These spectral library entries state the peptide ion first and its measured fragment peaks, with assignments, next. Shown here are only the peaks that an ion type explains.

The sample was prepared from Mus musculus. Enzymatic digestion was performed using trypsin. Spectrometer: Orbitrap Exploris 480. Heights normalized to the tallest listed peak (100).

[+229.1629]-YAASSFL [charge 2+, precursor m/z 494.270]
MZ:120.081 | y:100 | ann:Imm-F; MZ:132.102 | y:14 | ann:y1; MZ:230.170 | y:16 | ann:whole tag; MZ:279.170 | y:3 | ann:y2; MZ:365.238 | y:6 | ann:a1;
MZ:393.233 | y:16 | ann:b1; MZ:436.274 | y:3 | ann:a2; MZ:464.270 | y:30 | ann:b2; MZ:507.312 | y:5 | ann:a3; MZ:535.308 | y:27 | ann:b3;
MZ:594.345 | y:7 | ann:a4; MZ:604.327 | y:17 | ann:b4-H2O; MZ:622.341 | y:31 | ann:b4; MZ:681.377 | y:15 | ann:a5; MZ:691.360 | y:27 | ann:b5-H2O;
MZ:709.369 | y:15 | ann:b5
Est. probability: 99%

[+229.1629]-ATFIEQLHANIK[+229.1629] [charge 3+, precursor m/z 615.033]
MZ:110.071 | y:100 | ann:Imm-H; MZ:120.081 | y:11 | ann:Imm-F; MZ:181.109 | y:6 | ann:HA-CO internal; MZ:209.103 | y:9 | ann:HA internal; MZ:223.156 | y:3 | ann:LH-CO internal;
MZ:230.170 | y:48 | ann:whole tag; MZ:240.098 | y:5 | ann:EQ-H2O internal; MZ:243.134 | y:3 | ann:IE internal; MZ:251.151 | y:5 | ann:LH internal; MZ:258.109 | y:3 | ann:EQ internal;
MZ:273.213 | y:4 | ann:a1; MZ:301.207 | y:8 | ann:b1; MZ:376.276 | y:41 | ann:y1; MZ:402.256 | y:11 | ann:b2; MZ:406.253 | y:10 | ann:y5++;
MZ:489.361 | y:20 | ann:y2; MZ:521.328 | y:6 | ann:a3; MZ:531.314 | y:4 | ann:b3-H2O; MZ:549.323 | y:55 | ann:b3; MZ:586.379 | y:4 | ann:y3-NH3;
MZ:603.403 | y:43 | ann:y3; MZ:662.408 | y:54 | ann:b4; MZ:674.441 | y:67 | ann:y4; MZ:791.451 | y:70 | ann:b5; MZ:811.497 | y:25 | ann:y5;
MZ:891.515 | y:20 | ann:a6; MZ:919.509 | y:89 | ann:b6; MZ:924.587 | y:5 | ann:y6; MZ:1032.590 | y:31 | ann:b7; MZ:1169.658 | y:10 | ann:b8;
MZ:1354.739 | y:8 | ann:b10
Est. probability: 99%

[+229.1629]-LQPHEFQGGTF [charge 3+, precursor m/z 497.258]
MZ:110.071 | y:11 | ann:Imm-H; MZ:120.081 | y:75 | ann:Imm-F; MZ:159.077 | y:3 | ann:GT internal; MZ:166.086 | y:33 | ann:y1; MZ:207.124 | y:11 | ann:PH-CO internal;
MZ:230.170 | y:9 | ann:whole tag; MZ:235.120 | y:6 | ann:PH internal; MZ:249.123 | y:6 | ann:y2-H2O; MZ:267.135 | y:2 | ann:y2; MZ:276.134 | y:2 | ann:FQ internal;
MZ:306.145 | y:8 | ann:y3-H2O; MZ:315.259 | y:7 | ann:a1; MZ:343.254 | y:28 | ann:b1; MZ:363.168 | y:3 | ann:y4-H2O; MZ:364.161 | y:3 | ann:PHE internal;
MZ:443.317 | y:5 | ann:a2; MZ:471.312 | y:67 | ann:b2; MZ:555.302 | y:4 | ann:b7++; MZ:568.366 | y:5 | ann:b3; MZ:583.812 | y:5 | ann:b8++;
MZ:612.323 | y:2 | ann:b9++; MZ:806.471 | y:25 | ann:a5; MZ:834.464 | y:100 | ann:b5; MZ:953.540 | y:10 | ann:a6; MZ:963.526 | y:4 | ann:b6-H2O;
MZ:981.546 | y:21 | ann:b6
Est. probability: 99%